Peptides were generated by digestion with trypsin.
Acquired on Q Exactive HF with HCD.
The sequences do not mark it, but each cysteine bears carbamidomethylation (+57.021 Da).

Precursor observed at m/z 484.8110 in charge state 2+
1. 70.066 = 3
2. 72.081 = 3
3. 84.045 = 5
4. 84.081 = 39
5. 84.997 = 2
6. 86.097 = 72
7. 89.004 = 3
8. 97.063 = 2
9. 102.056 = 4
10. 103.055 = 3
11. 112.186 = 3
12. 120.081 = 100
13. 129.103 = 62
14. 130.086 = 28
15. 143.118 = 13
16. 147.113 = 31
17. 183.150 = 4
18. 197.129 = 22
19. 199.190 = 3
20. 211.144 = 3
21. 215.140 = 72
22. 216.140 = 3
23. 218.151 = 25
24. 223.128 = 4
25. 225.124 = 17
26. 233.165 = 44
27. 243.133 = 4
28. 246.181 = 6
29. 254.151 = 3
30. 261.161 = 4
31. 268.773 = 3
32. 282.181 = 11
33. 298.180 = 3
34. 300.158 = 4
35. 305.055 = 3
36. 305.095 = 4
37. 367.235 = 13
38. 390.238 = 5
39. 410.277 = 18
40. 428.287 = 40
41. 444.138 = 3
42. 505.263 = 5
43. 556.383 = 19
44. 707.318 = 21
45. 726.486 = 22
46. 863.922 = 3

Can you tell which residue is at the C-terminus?
The residue is lysine (K).

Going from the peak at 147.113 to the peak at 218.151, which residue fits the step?
Between the peaks lies a gap of 71.038, matching alanine (A), for which the residue mass is 71.037.

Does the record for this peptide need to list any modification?
No, none to report.

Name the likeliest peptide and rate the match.
ELGIKPIAK
Reliability: very strong

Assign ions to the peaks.
147.113 [y1 +K], 218.151 [y2 +A], 428.287 [y4 +PI], 556.383 [y5 +K], 726.486 [y7 +GI], 243.133 [b2 +EL], 300.158 [b3 +G], 129.103 [y1-H2O], 130.086 [y1-NH3], 410.277 [y4-H2O], 225.124 [b2-H2O], 367.235 [b7-H2O++], 102.056 [a1], 215.140 [a2], 183.150 [int(PI-CO)], 211.144 [int(PI)], 282.181 [int(PIA)], 70.066 [P immonium], 84.045 [E-H2O immonium], 84.081 [K-NH3 immonium], 86.097 [L/I immonium]

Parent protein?
acetyl-CoA C-acetyltransferase (SMACR_05789, A0A8S8ZIR3), residues 272 to 280.

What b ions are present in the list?
b2 and b3.

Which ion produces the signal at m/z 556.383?
That peak, m/z 556.383, is y5: the last 5 residues (KPIAK), charge 1+.